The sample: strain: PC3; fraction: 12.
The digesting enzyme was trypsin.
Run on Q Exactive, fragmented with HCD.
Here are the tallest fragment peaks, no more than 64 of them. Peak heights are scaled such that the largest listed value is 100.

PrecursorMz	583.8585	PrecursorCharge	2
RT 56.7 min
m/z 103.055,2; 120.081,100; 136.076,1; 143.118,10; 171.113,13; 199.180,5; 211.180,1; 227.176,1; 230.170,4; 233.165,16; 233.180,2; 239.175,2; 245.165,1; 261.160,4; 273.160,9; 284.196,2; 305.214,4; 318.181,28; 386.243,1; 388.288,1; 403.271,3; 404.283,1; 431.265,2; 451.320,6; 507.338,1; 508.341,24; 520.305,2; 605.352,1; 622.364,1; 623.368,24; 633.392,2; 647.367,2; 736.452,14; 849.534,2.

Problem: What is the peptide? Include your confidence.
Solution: GLFIIDGK(+304.21)
Match confidence: 99%

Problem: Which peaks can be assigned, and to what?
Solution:
451.320 y1
508.341 y2
623.368 y3
736.452 y4
849.534 y5
171.113 b2
318.181 b3
431.265 b4
605.352 y3-H2O
143.118 a2
403.271 a4
199.180 II-CO internal
227.176 II internal
233.165 LF-CO internal
261.160 LF internal
120.081 immonium F
305.214 cleaved tag

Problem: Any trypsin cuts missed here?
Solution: None were missed.